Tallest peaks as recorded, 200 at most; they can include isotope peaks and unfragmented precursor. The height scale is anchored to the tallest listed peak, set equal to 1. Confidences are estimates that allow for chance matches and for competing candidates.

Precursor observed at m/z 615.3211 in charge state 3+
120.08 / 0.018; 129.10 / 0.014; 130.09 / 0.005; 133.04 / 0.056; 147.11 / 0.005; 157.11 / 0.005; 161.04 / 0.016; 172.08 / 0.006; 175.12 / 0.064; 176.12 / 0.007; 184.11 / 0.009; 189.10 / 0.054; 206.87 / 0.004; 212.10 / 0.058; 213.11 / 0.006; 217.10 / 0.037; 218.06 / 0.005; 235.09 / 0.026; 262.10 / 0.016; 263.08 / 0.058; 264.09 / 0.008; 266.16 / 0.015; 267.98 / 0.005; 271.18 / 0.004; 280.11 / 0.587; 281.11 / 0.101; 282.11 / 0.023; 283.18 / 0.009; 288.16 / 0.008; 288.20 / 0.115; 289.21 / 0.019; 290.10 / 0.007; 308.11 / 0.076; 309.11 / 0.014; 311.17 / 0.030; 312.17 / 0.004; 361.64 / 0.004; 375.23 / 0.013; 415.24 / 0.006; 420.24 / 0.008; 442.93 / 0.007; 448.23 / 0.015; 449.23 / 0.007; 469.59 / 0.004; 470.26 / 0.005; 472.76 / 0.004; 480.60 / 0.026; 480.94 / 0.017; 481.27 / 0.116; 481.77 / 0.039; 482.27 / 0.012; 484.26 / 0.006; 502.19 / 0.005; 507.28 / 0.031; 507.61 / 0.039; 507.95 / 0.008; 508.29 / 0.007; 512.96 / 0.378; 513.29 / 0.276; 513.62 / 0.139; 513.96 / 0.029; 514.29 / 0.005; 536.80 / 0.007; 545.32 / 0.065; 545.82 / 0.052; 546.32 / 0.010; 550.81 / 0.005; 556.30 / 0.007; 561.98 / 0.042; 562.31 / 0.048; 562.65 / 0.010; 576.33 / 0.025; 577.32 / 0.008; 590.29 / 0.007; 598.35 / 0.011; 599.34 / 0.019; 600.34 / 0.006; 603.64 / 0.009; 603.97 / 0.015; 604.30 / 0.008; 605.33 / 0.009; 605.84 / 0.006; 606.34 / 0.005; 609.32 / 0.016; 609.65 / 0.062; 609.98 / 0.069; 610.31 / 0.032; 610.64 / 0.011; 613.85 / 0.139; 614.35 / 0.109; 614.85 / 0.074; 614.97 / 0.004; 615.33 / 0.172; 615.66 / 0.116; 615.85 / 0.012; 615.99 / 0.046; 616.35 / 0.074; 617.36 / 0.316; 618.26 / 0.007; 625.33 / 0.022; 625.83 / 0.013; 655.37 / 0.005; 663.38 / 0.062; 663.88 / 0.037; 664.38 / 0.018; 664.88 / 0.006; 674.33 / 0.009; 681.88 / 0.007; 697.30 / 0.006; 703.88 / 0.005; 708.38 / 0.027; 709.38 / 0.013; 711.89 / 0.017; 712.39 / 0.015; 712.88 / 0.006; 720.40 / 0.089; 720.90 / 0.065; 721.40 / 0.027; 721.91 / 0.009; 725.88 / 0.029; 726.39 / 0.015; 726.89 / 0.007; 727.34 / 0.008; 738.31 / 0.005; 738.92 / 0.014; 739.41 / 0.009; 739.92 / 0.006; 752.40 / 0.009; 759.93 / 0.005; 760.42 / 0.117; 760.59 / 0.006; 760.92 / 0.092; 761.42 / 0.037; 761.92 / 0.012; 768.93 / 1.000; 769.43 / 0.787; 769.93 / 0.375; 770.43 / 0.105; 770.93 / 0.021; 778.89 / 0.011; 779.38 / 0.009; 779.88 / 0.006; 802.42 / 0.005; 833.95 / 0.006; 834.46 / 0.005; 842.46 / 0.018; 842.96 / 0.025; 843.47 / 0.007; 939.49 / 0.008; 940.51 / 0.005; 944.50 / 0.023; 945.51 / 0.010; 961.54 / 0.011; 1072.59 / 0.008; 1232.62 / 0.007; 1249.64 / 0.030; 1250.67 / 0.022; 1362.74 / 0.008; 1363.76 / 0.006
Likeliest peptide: C(cam)FPNVHKPRPHGELR (prob. 99%)
Chemical formula: C81H126N28O20S | Calculated mass: 1842.9424 Da | Precursor mass error: -0.5 ppm | Bonds covered: 9 of 14 | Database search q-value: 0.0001 | Protein: Hephaestin (cp, A0A8C4EIT7) | Residues whose order the peaks leave open: V5-H6, P8-R9, P10-E13
Fragment matches: y1 = 175.12 | y2 = 288.20 | y6 = 708.38 | y8 = 961.54 | y8²⁺ = 481.27 | y9²⁺ = 545.32 | y11²⁺ = 663.38 | y12²⁺ = 720.40 | y12³⁺ = 480.60 | y13²⁺ = 768.93 | y13³⁺ = 512.96 | y14²⁺ = 842.46 | y14³⁺ = 561.98 | b2 = 308.11 | b13²⁺ = 778.89 | y1-H2O = 157.11 | y2-NH3 = 271.18 | y8-NH3 = 944.50 | y8-NH3²⁺ = 472.76 | y9-NH3²⁺ = 536.80 | y10-NH3²⁺ = 605.33 | y12-NH3²⁺ = 711.89 | y13-H2O²⁺ = 759.93 | y13-NH3²⁺ = 760.42 | y14-NH3²⁺ = 833.95 | b2-H2O = 290.10 | a1 = 133.04 | a2 = 280.11 | p-H2O³⁺ = 609.32 | p-NH3³⁺ = 609.65 | internal PN-CO = 184.11 | internal PN = 212.10 | internal HK = 266.16 | internal PNV = 311.17 | internal PNVH = 448.23 | internal PNVHK = 576.33 | internal PRPHGE = 674.33 | Imm-F = 120.08 | y1 13C = 176.12 | internal PN 13C = 213.11 | a2 13C = 281.11 | y2 13C = 289.21 | b2 13C = 309.11 | internal PNVH 13C = 449.23 | y12³⁺ 13C = 480.94 | y8²⁺ 13C = 481.77 | y8²⁺ 13C2 = 482.27 | y13³⁺ 13C = 513.29 | y13³⁺ 13C2 = 513.62 | y13³⁺ 13C3 = 513.96 | y9²⁺ 13C = 545.82 | y9²⁺ 13C2 = 546.32 | y14³⁺ 13C = 562.31 | y14³⁺ 13C2 = 562.65 | y10-NH3²⁺ 13C = 605.84 | y10-NH3²⁺ 13C2 = 606.34 | p-NH3³⁺ 13C = 609.98 | p-NH3³⁺ 13C2 = 610.31 | y11²⁺ 13C = 663.88 | y11²⁺ 13C2 = 664.38 | y11²⁺ 13C3 = 664.88 | y6 13C = 709.38 | y12²⁺ 13C = 720.90 | y12²⁺ 13C2 = 721.40 | y13-NH3²⁺ 13C = 760.92 | y13-NH3²⁺ 13C2 = 761.42 | y13-NH3²⁺ 13C3 = 761.92 | y13²⁺ 13C = 769.43 | y13²⁺ 13C2 = 769.93 | y13²⁺ 13C3 = 770.43 | b13²⁺ 13C = 779.38 | b13²⁺ 13C2 = 779.88 | y14-NH3²⁺ 13C = 834.46

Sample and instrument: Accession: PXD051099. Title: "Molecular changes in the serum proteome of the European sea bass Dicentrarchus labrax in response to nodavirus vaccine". Sample from Dicentrarchus labrax. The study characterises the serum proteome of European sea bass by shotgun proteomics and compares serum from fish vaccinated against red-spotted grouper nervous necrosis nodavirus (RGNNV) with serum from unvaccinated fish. enzyme=trypsin. The instrument used was Orbitrap Exploris 480.